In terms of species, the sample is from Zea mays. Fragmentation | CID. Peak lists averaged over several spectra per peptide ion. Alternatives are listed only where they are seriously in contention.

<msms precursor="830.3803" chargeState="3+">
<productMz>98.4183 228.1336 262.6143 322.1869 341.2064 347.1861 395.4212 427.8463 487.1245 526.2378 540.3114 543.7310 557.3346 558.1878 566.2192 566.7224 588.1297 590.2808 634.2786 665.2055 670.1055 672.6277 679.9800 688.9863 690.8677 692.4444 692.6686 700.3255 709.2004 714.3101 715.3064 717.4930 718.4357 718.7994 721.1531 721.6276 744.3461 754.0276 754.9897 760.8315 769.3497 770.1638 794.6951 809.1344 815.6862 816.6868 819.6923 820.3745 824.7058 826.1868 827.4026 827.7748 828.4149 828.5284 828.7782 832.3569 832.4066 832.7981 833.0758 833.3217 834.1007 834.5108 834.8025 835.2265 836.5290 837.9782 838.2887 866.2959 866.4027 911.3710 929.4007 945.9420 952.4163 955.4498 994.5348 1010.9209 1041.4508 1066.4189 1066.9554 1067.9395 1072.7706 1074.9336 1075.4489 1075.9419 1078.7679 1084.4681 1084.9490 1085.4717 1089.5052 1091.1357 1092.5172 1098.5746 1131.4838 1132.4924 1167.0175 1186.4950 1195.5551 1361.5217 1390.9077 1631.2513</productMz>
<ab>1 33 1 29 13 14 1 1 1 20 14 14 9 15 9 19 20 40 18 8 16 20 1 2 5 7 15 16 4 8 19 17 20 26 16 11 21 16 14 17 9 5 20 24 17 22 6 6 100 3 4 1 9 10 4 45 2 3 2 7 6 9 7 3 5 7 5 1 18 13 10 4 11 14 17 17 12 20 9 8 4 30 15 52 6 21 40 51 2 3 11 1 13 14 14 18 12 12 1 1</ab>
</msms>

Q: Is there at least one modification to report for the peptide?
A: Yes, it is modified: carbamidomethylation on C6.

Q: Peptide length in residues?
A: Length: 20 residues.

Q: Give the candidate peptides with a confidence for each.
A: QVLQAC[Carbamidomethyl]HDKDDSHQLNYDFR, 99%

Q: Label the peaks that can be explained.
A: 824.7058 = p-NH3^3+; 1075.9419 = b18-NH3^2+; 590.2808 = y9^2+; 228.1336 = b2; 1074.9336 = y17^2+; 322.1869 = y2; 1084.4681 = b18^2+; 1066.4189 = y17-NH3^2+; 1010.9209 = y16^2+; 760.8315 = y12-NH3^2+; 700.3255 = b6; 1075.4489 = b18-H2O^2+; 540.3114 = b5; 955.4498 = y7; 341.2064 = b3; 1131.4838 = y18^2+; 1195.5551 = b10; 952.4163 = b8; 1092.5172 = y8; 769.3497 = y12^2+; 714.3101 = y5; 820.3745 = b7-NH3; 827.4026 = y6

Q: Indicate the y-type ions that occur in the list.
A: y2, y5, y6, y7, y8, y9, y12, y16, y17 and y18.

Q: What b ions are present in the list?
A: b2, b3, b5, b6, b8, b10 and b18.

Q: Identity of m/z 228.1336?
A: The peak at m/z 228.1336 is the ion b2, which here means the first 2 residues (QV), charge 1+.

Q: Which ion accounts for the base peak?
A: You are looking at p-NH3^3+ at m/z 824.7058, which corresponds to the whole peptide after loss of ammonia.